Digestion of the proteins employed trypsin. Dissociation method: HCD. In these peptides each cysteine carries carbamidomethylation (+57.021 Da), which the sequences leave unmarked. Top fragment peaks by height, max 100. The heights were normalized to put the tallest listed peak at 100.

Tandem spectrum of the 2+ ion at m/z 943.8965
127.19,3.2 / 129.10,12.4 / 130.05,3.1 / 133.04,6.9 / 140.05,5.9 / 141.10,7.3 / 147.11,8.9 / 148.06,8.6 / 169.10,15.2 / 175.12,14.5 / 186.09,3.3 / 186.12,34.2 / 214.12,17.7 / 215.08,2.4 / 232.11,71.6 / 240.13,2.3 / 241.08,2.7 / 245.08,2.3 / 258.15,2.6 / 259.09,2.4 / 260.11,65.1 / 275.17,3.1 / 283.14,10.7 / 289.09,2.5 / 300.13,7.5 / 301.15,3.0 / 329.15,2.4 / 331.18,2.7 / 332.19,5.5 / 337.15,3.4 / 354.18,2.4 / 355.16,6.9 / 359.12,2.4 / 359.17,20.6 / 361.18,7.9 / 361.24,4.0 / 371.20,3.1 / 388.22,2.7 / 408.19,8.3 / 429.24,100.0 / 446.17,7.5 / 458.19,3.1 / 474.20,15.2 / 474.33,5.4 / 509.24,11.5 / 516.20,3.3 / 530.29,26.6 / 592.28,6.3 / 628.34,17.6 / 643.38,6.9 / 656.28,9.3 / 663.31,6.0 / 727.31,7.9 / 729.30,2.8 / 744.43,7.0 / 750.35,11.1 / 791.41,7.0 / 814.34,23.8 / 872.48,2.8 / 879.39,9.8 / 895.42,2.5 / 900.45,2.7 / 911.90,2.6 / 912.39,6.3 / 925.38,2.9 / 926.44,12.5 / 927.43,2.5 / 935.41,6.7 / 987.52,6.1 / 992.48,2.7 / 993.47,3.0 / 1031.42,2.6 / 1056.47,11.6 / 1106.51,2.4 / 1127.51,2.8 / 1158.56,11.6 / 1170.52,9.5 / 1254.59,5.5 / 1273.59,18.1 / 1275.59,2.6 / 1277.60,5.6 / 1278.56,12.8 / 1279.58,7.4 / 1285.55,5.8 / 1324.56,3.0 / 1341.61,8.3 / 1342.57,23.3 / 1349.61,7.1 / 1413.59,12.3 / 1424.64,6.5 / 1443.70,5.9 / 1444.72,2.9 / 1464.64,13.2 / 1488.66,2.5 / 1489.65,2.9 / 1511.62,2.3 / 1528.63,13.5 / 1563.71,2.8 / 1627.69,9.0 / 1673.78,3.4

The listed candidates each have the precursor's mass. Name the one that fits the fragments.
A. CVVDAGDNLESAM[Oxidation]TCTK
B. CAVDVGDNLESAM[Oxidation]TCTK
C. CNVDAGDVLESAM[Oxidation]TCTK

Candidate A.

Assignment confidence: 0.99
Annotation: 232.11 [a2]; 260.11 [b2]; 814.34 [y7]; 1342.57 [y12]; 359.17 [b3]; 474.20 [b4]; 1528.63 [y14]; 1464.64 [y14-CH4SO]; 1278.56 [y12-CH4SO]; 129.10 [y1-H2O]; 1413.59 [y13]; 1056.47 [y9]; 509.24 [y4]; 750.35 [y7-CH4SO]; 879.39 [y8-CH4SO]; 1170.52 [y10]; 656.28 [y5]; 1627.69 [y15]; 147.11 [y1]; 408.19 [y3]; 727.31 [y6]; 133.04 [a1]; 592.28 [y5-CH4SO]; 663.31 [y6-CH4SO]; 1285.55 [y11]; 1324.56 [y12-H2O]; 925.38 [y8-H2O]; 1563.71 [y15-CH4SO]; 331.18 [a3]; 911.90 [precursor-CH4SO++]; 1106.51 [y10-CH4SO]; 1511.62 [y14-NH3]